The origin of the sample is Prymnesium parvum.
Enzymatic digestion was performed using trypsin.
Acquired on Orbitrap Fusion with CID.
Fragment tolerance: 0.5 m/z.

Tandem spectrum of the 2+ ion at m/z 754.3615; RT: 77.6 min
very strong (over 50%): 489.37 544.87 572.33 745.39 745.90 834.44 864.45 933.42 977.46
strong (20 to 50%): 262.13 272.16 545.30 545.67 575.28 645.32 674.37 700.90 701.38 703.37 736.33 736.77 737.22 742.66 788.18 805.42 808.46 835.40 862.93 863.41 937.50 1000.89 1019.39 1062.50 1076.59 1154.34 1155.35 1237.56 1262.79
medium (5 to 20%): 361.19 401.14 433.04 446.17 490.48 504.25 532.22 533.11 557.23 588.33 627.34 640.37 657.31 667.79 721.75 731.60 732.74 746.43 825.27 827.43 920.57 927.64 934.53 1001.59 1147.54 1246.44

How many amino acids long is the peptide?
Length: 13 residues.

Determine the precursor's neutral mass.
With 1.00728 as the proton mass, (m/z − 1.00728) × 2 = 1506.708 Da.

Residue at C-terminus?
Arginine, i.e. R.

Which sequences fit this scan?
ISNMEVMDVQVSR, near certain

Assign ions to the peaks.
* 262.13 = y2
* 361.19 = y3
* 489.37 = y4
* 588.33 = y5
* 703.37 = y6
* 834.44 = y7
* 933.42 = y8
* 1062.50 = y9
* 446.17 = b4
* 575.28 = b5
* 674.37 = b6
* 805.42 = b7
* 1019.39 = b9
* 1147.54 = b10
* 557.23 = b5-H2O
* 657.31 = b6-NH3
* 745.39 = precursor-H2O++
* 490.48 = y4 iso1
* 835.40 = y7 iso1
* 934.53 = y8 iso1